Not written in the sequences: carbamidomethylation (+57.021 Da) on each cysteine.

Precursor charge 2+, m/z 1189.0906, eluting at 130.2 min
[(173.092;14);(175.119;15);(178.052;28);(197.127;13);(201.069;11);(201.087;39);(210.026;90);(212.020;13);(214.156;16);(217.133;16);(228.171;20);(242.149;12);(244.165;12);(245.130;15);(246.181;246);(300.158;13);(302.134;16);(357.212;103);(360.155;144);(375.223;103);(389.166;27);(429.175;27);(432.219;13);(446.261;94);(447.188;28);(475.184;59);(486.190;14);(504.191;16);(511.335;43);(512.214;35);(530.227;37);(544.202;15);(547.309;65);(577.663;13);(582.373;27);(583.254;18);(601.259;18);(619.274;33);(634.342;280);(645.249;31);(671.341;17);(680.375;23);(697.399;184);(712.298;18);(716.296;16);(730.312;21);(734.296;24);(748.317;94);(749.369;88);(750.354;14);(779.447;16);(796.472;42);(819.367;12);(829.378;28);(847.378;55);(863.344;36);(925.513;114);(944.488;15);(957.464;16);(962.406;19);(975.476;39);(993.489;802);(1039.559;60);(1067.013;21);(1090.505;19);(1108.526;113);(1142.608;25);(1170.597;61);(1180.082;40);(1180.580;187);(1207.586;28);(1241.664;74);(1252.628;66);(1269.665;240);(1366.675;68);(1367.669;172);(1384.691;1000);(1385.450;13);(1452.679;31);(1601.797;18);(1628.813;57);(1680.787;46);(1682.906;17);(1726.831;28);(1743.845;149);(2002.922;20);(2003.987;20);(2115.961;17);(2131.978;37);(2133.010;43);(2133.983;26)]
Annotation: b12 = 1384.691; y9 = 993.489; y6 = 634.342; y2 = 246.181; b11 = 1269.665; prec-NH3^2+ = 1180.580; b6 = 697.399; b12-NH3 = 1367.669; b15 = 1743.845; internal-DPF = 360.155; b8 = 925.513; y10 = 1108.526; y3-H2O = 357.212; y3 = 375.223; y4 = 446.261; y7 = 749.369; a11 = 1241.664; b12-H2O = 1366.675; b11-NH3 = 1252.628; y5 = 547.309; b10 = 1170.597; b9 = 1039.559; internal-DPFD = 475.184; b14 = 1628.813; y15 = 1680.787; b4 = 511.335; b7 = 796.472; prec-H2O^2+ = 1180.082; internal-AE = 201.087; y9-H2O = 975.476; b19 = 2131.978; internal-PFDSTA = 619.274; y13 = 1452.679; internal-PFDS = 447.188; y11 = 1207.586; b15-NH3 = 1726.831; b5 = 582.373; internal-STAE = 389.166; a10 = 1142.608; b6-NH3 = 680.375; y2-H2O = 228.171; y10-H2O = 1090.505; internal-PF-CO = 217.133; internal-TAE = 302.134; b7-NH3 = 779.447; a2 = 214.156; b17-H2O^2+ = 957.464; internal-PF = 245.130; internal-TA = 173.092; internal-AEV = 300.158; b2 = 242.149
Likeliest peptide: QLLRADVENMVDPFDSTAEVK
Chance of being right: 99%
Competing matches: n/a
Elemental formula: C102H165N27O36S
Mass error: +1.5 ppm
Protein: Uncharacterized protein (LtaPh_2706400, A0A640KK59)
Taxon: Leishmania tarentolae
Precursor neutral mass: 2376.167 Da

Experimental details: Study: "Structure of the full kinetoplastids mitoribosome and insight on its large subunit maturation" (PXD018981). Organisms in this study: Leishmania tarentolae and Trypanosoma cruzi cruzi. Digested with trypsin. Fragmentation: HCD; instrument: Q Exactive.